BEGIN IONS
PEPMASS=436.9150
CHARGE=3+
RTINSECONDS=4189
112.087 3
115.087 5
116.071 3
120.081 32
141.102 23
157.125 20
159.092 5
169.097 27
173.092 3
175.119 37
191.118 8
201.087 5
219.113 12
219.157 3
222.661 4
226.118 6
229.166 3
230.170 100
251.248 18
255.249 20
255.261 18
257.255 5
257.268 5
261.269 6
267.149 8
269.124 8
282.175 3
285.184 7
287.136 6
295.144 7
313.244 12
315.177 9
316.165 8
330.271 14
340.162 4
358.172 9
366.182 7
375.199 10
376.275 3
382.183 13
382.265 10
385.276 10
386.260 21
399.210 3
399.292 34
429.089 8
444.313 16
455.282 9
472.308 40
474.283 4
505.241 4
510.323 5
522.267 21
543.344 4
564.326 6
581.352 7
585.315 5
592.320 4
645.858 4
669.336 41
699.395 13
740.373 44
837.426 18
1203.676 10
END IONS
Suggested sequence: NK[TMT6plex]PAFFAER
Match confidence: very high, 99%
Molecular formula: C58[13C]4H94N15[15N]O15; Monoisotopic mass: 1307.7189 Da; Bond coverage: 6 of 8; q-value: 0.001; Measured neutral mass: 1307.723 Da; Stretches of unproven order: N1-K2, A7-E8
Peaks accounted for: 112.087 immonium R-NH3 | 120.081 immonium F | 175.119 y1 | 230.170 whole tag | 285.184 b3++ | 287.136 y2-NH3 | 316.165 int. PAF | 358.172 y3-NH3 | 366.182 int. AFF | 375.199 y3 | 444.313 a2 | 455.282 b2-NH3 | 472.308 b2 | 505.241 y4-NH3 | 522.267 y4 | 669.336 y5 | 740.373 y6 | 837.426 y7

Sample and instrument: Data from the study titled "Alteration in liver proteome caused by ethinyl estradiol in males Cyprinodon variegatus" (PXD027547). The sample was prepared from Cyprinodon variegatus. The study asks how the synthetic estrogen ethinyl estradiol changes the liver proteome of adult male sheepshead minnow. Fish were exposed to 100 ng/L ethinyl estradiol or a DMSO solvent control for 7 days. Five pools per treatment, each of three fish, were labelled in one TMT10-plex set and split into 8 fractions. The sample: run type: fraction series; material: liver; sex: male; TMT mix: 5 ethinyl estradiol 100 ng/L pools and 5 solvent control (DMSO) pools; time: 7 days exposure. Protease used: trypsin. Measured on LTQ Orbitrap Elite.